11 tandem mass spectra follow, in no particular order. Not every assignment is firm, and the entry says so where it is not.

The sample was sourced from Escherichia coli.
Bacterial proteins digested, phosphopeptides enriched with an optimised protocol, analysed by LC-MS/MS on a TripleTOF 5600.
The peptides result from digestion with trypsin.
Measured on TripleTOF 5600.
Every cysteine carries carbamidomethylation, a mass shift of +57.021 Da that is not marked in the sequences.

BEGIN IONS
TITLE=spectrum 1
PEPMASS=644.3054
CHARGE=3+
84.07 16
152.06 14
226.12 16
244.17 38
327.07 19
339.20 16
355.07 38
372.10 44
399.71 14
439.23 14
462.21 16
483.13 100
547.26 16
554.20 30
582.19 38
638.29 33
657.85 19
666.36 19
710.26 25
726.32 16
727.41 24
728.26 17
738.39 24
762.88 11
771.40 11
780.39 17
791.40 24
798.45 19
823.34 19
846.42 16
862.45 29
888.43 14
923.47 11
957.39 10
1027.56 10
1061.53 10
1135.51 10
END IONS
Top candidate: EY(ph)QVQLDIAM(ox)QSGKPK
Probability: 0.90
Chemical formula: C80H132N21O30PS
Calculated monoisotopic mass: 1929.8907 Da
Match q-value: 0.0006
Matched peaks: y2 at 244.17; b2-18 at 355.07; internal Y(ph)Q at 372.10; b3-18 at 483.13; b4-18 at 582.19; precursor-18^3+ at 638.29; y12^2+ at 666.36; b5-18 at 710.26; y7-64 at 727.41; b5 at 728.26; y14-17^2+ at 771.40; y7 at 791.40; y8-64 at 798.45; b6-18 at 823.34; y8 at 862.45

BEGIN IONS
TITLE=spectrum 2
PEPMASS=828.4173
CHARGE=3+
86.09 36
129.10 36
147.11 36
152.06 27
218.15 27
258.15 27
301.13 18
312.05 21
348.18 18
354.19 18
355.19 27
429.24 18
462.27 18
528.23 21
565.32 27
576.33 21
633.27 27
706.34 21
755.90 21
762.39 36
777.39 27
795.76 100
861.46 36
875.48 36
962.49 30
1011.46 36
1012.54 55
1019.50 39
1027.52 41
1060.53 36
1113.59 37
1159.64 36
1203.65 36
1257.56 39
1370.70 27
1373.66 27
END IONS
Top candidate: SGISFVDRS(ph)EVLTHIGNEMLAK
Probability: 0.50
Other contenders: SGIS(ph)FVDRSEVLTHIGNEMLAK (0.40); something else (0.10)
Matched peaks (best match): imm(L/I) at 86.09; y1 at 147.11; y2 at 218.15; b3 at 258.15; y8-18^2+ at 429.24; y4 at 462.27; b7 at 706.34; b14-98^2+ at 755.90; y7 at 762.39; precursor-98^3+ at 795.76; y8 at 875.48; b18-98^2+ at 962.49; b18^2+ at 1011.46; y9 at 1012.54; b10-98 at 1060.53; y10 at 1113.59; b11 at 1257.56

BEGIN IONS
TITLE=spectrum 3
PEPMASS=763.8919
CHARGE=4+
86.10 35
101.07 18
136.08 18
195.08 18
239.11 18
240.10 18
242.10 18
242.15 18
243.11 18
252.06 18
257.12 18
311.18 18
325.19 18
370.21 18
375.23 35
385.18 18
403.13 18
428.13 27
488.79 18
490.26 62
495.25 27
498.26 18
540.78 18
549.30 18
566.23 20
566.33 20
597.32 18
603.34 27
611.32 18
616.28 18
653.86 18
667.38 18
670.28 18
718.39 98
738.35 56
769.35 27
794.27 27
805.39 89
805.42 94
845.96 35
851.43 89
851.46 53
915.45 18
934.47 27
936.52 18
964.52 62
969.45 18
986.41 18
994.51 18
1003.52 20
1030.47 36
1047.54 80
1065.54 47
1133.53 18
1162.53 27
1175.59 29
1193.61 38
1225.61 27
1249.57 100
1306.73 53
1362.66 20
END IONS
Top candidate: ISNAHSQLLTQLQQQLSDNQSDIDSLR
Probability: 0.99
Chemical formula: C126H210N40O48
Calculated monoisotopic mass: 3051.5221 Da
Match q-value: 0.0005
Matched peaks: imm(L/I) at 86.10; imm(Q) at 101.07; internal QQ at 257.12; internal QLQ at 370.21; y3 at 375.23; internal QQQ at 385.18; y4 at 490.26; b11^2+ at 597.32; y5 at 603.34; y11-18^2+ at 616.28; b12^2+ at 653.86; y6 at 718.39; b7 at 738.35; y7 at 805.39; b15^2+ at 845.96; b8 at 851.43; y8-18 at 915.45; a9 at 936.52; b9 at 964.52; y17^2+ at 994.51; b18^2+ at 1003.52; y9-17 at 1030.47; y10 at 1162.53; b11 at 1193.61; b22^2+ at 1225.61; y11 at 1249.57; b12 at 1306.73; y12 at 1362.66

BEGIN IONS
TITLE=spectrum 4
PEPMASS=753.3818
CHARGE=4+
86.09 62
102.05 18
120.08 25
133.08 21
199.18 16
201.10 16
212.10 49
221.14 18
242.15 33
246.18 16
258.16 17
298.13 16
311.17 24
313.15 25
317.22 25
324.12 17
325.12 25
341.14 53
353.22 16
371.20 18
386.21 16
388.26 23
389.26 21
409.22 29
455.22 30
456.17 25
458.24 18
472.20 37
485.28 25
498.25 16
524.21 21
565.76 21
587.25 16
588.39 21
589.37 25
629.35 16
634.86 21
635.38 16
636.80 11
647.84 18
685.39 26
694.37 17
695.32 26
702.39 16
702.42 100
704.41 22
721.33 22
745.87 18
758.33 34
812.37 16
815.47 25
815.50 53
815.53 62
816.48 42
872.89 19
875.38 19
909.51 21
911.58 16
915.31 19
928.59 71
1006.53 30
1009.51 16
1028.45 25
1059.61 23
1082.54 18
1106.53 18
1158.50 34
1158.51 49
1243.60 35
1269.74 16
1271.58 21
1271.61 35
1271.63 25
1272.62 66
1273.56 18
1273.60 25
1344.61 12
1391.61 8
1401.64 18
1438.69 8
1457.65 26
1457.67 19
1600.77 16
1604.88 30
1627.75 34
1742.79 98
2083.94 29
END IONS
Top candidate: LQQY(ph)REM(ox)LIADGIDPNELLNSLAAVK
Probability: 0.90
Chemical formula: C128H213N34O45PS
Calculated monoisotopic mass: 3009.4882 Da
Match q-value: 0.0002
Matched peaks: imm(L/I) at 86.09; imm(E) at 102.05; b2 at 242.15; y2 at 246.18; y3 at 317.22; y4 at 388.26; internal DPNE at 456.17; y12^2+ at 634.86; y7-17 at 685.39; y7 at 702.42; y8 at 815.50; y9 at 928.59; b8 at 1158.50; b9 at 1271.58; b11 at 1457.65; b13 at 1627.75; b14 at 1742.79

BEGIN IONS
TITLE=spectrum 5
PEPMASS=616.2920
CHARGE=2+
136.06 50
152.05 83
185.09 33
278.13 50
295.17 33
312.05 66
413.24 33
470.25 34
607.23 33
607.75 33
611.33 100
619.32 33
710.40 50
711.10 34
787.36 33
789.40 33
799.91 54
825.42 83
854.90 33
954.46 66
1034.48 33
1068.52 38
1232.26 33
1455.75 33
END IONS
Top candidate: YNEDVGELHR
Probability: 0.99
Chemical formula: C52H78N16O19
Calculated monoisotopic mass: 1230.5629 Da
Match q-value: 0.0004
Matched peaks: y5 at 611.33; y6 at 710.40; y7 at 825.42; y8 at 954.46; y9 at 1068.52

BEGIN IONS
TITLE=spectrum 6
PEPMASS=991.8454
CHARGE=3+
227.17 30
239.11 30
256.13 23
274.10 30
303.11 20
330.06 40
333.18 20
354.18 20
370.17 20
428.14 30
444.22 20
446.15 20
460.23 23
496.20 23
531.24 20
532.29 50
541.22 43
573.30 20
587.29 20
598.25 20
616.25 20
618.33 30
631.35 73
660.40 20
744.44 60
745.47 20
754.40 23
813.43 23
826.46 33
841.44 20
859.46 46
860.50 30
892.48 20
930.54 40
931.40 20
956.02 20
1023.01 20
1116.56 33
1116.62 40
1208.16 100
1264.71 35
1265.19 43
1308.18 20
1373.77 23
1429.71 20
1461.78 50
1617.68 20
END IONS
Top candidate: DDAGSLGGYLNLVHTSSGLWADIVAQGTR
Probability: 0.90
Chemical formula: C129H201N37O44
Calculated monoisotopic mass: 2972.4628 Da
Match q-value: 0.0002
Matched peaks: a3 at 274.10; y3 at 333.18; b5-18 at 428.14; y4-17 at 444.22; b5 at 446.15; y5 at 532.29; b6-18 at 541.22; b7-18 at 598.25; b7 at 616.25; y6 at 631.35; y7 at 744.44; y8-18 at 841.44; y8 at 859.46; y18^2+ at 956.02; y10 at 1116.56; y25^2+ at 1308.18; y28^2+ at 1429.71

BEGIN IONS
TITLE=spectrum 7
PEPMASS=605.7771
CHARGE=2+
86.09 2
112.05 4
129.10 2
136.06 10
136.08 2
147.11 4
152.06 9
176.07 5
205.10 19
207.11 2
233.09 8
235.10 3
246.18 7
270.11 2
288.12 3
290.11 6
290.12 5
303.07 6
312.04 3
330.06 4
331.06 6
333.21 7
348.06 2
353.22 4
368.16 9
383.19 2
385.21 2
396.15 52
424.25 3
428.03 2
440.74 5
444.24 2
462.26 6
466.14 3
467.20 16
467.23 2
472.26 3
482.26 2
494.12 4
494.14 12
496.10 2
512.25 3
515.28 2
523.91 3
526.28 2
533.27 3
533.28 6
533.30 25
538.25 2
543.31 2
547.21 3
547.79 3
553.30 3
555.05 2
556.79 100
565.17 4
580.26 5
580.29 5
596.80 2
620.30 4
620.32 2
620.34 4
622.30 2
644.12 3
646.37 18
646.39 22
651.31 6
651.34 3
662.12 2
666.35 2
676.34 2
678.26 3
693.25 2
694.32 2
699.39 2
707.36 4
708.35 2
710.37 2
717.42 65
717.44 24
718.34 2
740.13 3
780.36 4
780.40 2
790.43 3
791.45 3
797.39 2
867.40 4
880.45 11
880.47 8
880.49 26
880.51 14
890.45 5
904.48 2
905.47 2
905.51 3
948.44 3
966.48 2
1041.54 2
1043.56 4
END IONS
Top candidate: S(ph)YYALAESVK
Probability: 0.99
Chemical formula: C52H80N11O20P
Calculated monoisotopic mass: 1209.5319 Da
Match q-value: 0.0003
Matched peaks: y1 at 147.11; b2-98 at 233.09; y2 at 246.18; a2 at 303.07; b2 at 331.06; y3 at 333.21; internal ALAE at 385.21; b3-98 at 396.15; y8^2+ at 440.74; y4-18 at 444.24; y4 at 462.26; a3 at 466.14; b4-98 at 467.20; b3 at 494.14; y5-18 at 515.28; y5 at 533.30; precursor-98^2+ at 556.79; b4 at 565.17; y6 at 646.37; b6-98 at 651.31; b5 at 678.26; y7-18 at 699.39; y7 at 717.42; b7-98 at 780.36; b8-98 at 867.40; y8 at 880.49; y9 at 1043.56

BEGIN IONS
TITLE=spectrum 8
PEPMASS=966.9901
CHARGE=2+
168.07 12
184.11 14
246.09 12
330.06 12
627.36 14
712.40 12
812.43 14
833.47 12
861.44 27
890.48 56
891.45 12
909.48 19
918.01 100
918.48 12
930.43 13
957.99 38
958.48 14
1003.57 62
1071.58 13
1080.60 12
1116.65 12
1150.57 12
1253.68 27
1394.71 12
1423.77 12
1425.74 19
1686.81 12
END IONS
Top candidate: NPSIS(ph)THLLGSNASSVIR
Probability: 0.50
Other contenders: NPSIST(ph)HLLGSNASSVIR (0.40)
Matched peaks (best match): a2 at 184.11; y12^2+ at 627.36; y14-98^2+ at 712.40; y8 at 833.47; y16^2+ at 861.44; y9 at 890.48; precursor-98^2+ at 918.01; b8 at 930.43; precursor-18^2+ at 957.99; precursor-17^2+ at 958.48; y10 at 1003.57; y11 at 1116.65; y14-98 at 1423.77

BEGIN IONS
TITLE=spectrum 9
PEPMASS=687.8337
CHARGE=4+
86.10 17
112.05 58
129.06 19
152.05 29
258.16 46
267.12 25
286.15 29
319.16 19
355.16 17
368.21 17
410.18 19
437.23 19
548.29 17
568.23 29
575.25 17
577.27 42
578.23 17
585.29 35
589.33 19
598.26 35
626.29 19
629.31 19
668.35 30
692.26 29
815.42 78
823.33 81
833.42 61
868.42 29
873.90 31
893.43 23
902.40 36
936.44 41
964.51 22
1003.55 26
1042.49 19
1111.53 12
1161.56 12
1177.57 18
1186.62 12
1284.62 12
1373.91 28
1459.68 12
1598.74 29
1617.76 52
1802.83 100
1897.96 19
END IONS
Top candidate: WVEGLTFLGESASGHQILMDGNSGDK
Probability: 0.90
Chemical formula: C119H182N32O41S
Calculated monoisotopic mass: 2747.2861 Da
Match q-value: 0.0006
Matched peaks: imm(L/I) at 86.10; a2 at 258.16; y3 at 319.16; internal SGHQ at 410.18; y6 at 577.27; b5 at 585.29; b6-18 at 668.35; b7-18 at 815.42; y8 at 823.33; b7 at 833.42; b9 at 1003.55; y11 at 1177.57; y16-18 at 1598.74; y18 at 1802.83

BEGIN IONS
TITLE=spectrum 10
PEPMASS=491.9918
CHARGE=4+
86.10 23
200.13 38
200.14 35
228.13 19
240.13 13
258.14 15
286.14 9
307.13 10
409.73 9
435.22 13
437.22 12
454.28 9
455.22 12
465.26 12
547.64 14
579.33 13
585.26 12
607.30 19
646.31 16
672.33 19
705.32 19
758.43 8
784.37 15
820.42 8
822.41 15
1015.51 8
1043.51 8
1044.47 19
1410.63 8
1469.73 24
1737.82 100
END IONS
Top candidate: NIGISAHIDAGKT(ph)TTTER
Probability: 0.60
Other contenders: NIGISAHIDAGKTTTT(ph)ER (0.10); NIGISAHIDAGKTTT(ph)TER (0.05); NIGISAHIDAGKTT(ph)TTER (0.05); something else (0.20)
Matched peaks (best match): imm(L/I) at 86.10; b2 at 228.13; y5 at 607.30; y12^2+ at 705.32; y14^2+ at 784.37; y16-98^2+ at 820.42; y9 at 1044.47; y14-98 at 1469.73; y16 at 1737.82

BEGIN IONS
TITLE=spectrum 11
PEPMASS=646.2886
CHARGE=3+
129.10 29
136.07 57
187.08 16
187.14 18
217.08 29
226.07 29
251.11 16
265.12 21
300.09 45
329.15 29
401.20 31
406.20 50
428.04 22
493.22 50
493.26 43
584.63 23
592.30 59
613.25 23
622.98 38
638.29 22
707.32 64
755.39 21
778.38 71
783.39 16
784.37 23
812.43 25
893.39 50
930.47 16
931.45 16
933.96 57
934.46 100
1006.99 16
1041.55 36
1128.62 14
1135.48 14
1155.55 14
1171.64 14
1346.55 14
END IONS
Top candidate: ITWEGSQNQDADVSSDGK
Probability: 0.90
Chemical formula: C79H121N23O34
Calculated monoisotopic mass: 1935.8446 Da
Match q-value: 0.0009
Matched peaks: y1-18 at 129.10; y6 at 592.30; y7 at 707.32; b7-18 at 784.37; y9 at 893.39; y11 at 1135.48